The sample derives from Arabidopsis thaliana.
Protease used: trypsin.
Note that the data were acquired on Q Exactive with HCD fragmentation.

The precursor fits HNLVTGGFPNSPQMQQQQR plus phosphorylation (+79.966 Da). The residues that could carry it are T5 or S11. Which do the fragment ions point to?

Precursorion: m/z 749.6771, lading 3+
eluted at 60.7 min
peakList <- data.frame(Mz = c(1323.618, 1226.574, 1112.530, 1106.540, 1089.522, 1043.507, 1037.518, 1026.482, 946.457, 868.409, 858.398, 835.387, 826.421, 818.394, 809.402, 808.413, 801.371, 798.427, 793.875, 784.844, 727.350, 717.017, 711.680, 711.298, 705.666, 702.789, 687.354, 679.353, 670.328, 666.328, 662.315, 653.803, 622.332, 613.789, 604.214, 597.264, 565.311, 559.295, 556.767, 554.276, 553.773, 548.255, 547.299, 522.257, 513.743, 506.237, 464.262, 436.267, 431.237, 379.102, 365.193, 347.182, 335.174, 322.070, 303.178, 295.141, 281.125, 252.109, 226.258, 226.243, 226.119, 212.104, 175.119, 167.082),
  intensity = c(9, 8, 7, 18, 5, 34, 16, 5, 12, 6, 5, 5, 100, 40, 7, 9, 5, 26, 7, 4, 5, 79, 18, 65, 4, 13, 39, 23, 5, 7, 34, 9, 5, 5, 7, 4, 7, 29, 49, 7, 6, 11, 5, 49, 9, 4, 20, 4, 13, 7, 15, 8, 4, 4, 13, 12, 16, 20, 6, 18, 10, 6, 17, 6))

The modification is located at S11, i.e. HNLVTGGFPNS(+79.97)PQMQQQQR. For b7 at 679.353, y11++ at 711.298 and b8 at 826.421, S11 gives a match and placement on T5 gives none.

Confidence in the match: 0.99
Marked peaks: 826.421 [b8]; 717.017 [parent-H3PO4+++]; 711.298 [y11++]; 556.767 [y9-H3PO4++]; 522.257 [y8++]; 818.394 [y6]; 687.354 [y5]; 1043.507 [y8]; 559.295 [y4]; 798.427 [a8]; 679.353 [b7]; 252.109 [b2]; 464.262 [b4]; 1106.540 [b11-H3PO4]; 175.119 [y1]; 1037.518 [b10]; 365.193 [b3]; 702.789 [y11-NH3++]; 303.178 [y2]; 431.237 [y3]; 946.457 [y7]; 226.119 [int(PQ)]; 513.743 [y8-NH3++]; 808.413 [b8-H2O]; 1323.618 [y11-H3PO4]; 1226.574 [y10-H3PO4]; 347.182 [b3-H2O]; 1112.530 [y9-H3PO4]; 666.328 [b13-H3PO4++]; 604.214 [int(PNS(+79.97)PQ)]; 379.102 [int(PNS(+79.97))]; 565.311 [b5]; 554.276 [b11-H3PO4++ iso1]; 809.402 [b8-NH3]; 212.104 [int(PN)]; 553.773 [b11-H3PO4++]; 670.328 [y5-NH3]; 1026.482 [y8-NH3]; 613.789 [y10-H3PO4++]; 801.371 [y6-NH3]; 547.299 [b5-H2O]; 622.332 [b6]; 436.267 [a4]; 784.844 [y12++]